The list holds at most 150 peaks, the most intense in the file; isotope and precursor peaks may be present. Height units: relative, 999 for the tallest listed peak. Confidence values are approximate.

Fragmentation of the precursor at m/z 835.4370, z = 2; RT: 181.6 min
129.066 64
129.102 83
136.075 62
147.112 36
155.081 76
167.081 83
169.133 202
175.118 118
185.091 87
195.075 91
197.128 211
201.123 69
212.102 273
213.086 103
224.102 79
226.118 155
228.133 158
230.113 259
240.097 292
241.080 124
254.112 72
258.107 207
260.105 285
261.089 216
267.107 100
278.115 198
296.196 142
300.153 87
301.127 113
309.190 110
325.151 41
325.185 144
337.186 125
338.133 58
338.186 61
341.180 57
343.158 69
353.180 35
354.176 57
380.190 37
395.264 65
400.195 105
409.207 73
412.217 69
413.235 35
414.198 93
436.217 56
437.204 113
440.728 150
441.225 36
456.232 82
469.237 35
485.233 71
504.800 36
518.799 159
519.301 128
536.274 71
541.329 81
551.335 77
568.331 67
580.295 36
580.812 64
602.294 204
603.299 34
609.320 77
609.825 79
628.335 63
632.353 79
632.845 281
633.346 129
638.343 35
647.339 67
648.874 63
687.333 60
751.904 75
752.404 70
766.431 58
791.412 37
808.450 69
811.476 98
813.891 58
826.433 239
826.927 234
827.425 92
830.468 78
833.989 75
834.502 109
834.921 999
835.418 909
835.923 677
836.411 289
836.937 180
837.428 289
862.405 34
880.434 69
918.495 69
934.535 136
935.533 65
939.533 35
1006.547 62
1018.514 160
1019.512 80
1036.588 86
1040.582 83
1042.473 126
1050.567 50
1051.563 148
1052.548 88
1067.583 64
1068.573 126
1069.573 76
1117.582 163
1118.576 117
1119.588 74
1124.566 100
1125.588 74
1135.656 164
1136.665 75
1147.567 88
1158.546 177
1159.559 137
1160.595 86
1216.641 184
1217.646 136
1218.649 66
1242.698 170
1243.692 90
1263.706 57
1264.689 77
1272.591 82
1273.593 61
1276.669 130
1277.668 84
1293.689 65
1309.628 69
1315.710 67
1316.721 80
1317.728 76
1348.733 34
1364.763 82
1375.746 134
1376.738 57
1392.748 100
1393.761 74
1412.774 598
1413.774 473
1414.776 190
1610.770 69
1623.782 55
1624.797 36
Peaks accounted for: 278.115 = y2+ | 602.294 = y5+ | 862.405 = y7+ | 1018.514 = y8+ | 1117.582 = y9+ | 1216.641 = y10+ | 1315.710 = y11+ | 1412.774 = y12+ | 258.107 = b2+ | 808.450 = b7+ | 1068.573 = b9+ | 1293.689 = b11+ | 647.339 = b11++ | 1392.748 = b12+ | 260.105 = y2-H2O+ | 261.089 = y2-NH3+ | 240.097 = b2-H2O+ | 241.080 = b2-NH3+ | 338.133 = b3-NH3+ | 436.217 = b4-H2O+ | 437.204 = b4-NH3+ | 536.274 = b5-NH3+ | 1050.567 = b9-H2O+ | 1051.563 = b9-NH3+ | 1276.669 = b11-NH3+ | 638.343 = b11-H2O++ | 1375.746 = b12-NH3+ | 751.904 = b13-H2O++ | 230.113 = a2+ | 1040.582 = a9+ | 1364.763 = a12+ | 826.433 = parent-H2O++ | 296.196 = int(PVV) | 325.185 = int(PQV) | 395.264 = int(PVVV) | 136.075 = Y immonium | 603.299 = y5+ isotope | 752.404 = b13-H2O++ isotope | 826.927 = parent-H2O++ isotope | 827.425 = parent-H2O++ 2nd isotope | 1019.512 = y8+ isotope | 1069.573 = b9+ isotope | 1118.576 = y9+ isotope | 1119.588 = y9+ 2nd isotope | 1217.646 = y10+ isotope | 1218.649 = y10+ 2nd isotope | 1277.668 = b11-NH3+ isotope | 1316.721 = y11+ isotope | 1317.728 = y11+ 2nd isotope | 1376.738 = b12-NH3+ isotope | 1393.761 = b12+ isotope | 1413.774 = y12+ isotope | 1414.776 = y12+ 2nd isotope
Assignment: QEPVVVRPYPQVQM, 0.99
Monoisotopic mass: 1668.8658 Da; Error: -3.8 ppm; Matched intensity: 38%; Backbone bonds with an ion: 9 of 13; Taxon: Homo sapiens

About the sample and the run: The sample comes from Homo sapiens. Ions fragmented via HCD.